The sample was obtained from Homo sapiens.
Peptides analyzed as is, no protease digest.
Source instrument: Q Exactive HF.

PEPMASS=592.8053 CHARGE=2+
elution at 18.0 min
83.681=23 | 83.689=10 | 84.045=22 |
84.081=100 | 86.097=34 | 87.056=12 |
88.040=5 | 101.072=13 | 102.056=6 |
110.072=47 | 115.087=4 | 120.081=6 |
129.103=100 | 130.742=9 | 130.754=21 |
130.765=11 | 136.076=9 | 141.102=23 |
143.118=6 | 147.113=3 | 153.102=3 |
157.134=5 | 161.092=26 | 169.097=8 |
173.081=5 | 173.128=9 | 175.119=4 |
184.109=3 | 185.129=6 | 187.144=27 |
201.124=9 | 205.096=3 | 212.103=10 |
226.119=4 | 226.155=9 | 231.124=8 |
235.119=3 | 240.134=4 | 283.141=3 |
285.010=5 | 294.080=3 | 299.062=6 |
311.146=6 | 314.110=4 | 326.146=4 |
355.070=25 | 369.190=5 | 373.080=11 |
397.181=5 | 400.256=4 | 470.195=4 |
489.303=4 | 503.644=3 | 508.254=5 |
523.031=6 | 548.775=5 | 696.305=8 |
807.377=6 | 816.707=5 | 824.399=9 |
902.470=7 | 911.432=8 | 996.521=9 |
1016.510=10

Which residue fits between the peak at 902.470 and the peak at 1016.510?
The interval measures 114.040 and matches asparagine (N), residue mass 114.043.

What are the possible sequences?
1. APNNGQNKSLAA, near certain, 99%

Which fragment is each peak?
161.09: y2, 489.30: y5, 902.47: y9, 1016.51: y10, 169.10: b2, 283.14: b3, 397.18: b4, 696.31: b7, 824.40: b8, 911.43: b9, 548.78: y11-17^2, 807.38: b8-17, 141.10: a2, 369.19: a4, 84.05: imm(Q-17), 84.08: imm(K-17), 86.10: imm(L/I), 87.06: imm(N), 101.07: imm(Q)

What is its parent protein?
REST corepressor 1 (RCOR1, Q9UKL0), residues 64 to 75.

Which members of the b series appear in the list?
b2, b3, b4, b7, b8 and b9.